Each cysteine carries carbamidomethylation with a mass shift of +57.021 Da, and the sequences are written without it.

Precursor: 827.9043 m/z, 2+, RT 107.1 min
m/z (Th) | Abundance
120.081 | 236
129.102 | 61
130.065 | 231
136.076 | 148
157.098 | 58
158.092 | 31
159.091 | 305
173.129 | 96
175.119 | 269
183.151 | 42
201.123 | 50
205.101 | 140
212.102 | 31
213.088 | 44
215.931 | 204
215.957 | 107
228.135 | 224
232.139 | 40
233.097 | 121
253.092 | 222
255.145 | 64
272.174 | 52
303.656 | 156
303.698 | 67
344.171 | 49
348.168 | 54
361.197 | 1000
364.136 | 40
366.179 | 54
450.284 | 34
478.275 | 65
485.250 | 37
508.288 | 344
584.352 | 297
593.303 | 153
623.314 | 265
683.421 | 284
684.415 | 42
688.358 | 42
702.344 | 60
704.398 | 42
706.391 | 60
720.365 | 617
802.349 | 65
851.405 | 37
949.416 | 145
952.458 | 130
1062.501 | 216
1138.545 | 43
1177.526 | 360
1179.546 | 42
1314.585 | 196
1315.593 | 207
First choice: GGLLHDLFYYDWR
How sure: almost certain, 99%
Elemental formula: C80H107N19O20
Calculated monoisotopic mass: 1653.7940 Da
Matched intensity: 50%
Source protein: HD domain-containing protein (IGS65_000170, A0AAX1K2F2)
Position in protein: 65-77
Organism: Streptococcus mutans
Observed mass: 1653.794 Da
Matched peaks: 175.119 is y1; 361.197 is y2; 802.349 is y5; 949.416 is y6; 1062.501 is y7; 1177.526 is y8; 1314.585 is y9; 228.135 is b3; 478.275 is b5; 593.303 is b6; 706.391 is b7; 158.092 is y1-NH3; 344.171 is y2-NH3; 253.092 is internal HD; 366.179 is internal LHD; 120.081 is imm F; 136.076 is imm Y; 159.091 is imm W; 1315.593 is y9 13C

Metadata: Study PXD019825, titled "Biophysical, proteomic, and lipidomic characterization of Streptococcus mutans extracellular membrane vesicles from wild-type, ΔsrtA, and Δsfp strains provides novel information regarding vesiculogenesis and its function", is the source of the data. The sample was prepared from Streptococcus mutans serotype C. Conditions of this sample: material: cytoplasmic membrane; medium: Terleckyj defined medium; genotype: wild type. Digestion: trypsin. Spectrometer: Q Exactive HF.